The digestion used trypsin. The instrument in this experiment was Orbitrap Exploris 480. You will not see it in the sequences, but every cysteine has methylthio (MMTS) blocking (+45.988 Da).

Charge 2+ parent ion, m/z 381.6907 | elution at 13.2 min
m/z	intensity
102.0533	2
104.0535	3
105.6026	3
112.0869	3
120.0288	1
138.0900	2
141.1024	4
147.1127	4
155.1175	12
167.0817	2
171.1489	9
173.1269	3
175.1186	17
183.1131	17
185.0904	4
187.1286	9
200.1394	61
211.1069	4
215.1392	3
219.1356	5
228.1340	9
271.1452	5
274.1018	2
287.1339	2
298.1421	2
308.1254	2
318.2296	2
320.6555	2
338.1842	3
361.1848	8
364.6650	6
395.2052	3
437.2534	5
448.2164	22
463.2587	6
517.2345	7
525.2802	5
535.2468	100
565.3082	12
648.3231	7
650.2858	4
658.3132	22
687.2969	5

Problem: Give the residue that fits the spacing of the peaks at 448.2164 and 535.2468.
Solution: The two peaks differ by 87.0304; this matches serine (S), residue mass 87.0320.

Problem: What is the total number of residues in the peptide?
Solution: 7 residues.

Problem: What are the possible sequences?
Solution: NLSSGER [99%]

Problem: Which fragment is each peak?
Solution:
ion	m/z
Imm-R-NH3	112.0869
y1+	175.1186
a2+	200.1394
b2-NH3+	211.1069
b2+	228.1340
internal-SGE	274.1018
y2-NH3+	287.1339
b3-NH3+	298.1421
y3+	361.1848
y4+	448.2164
y5-H2O+	517.2345
y5+	535.2468
y6+	648.3231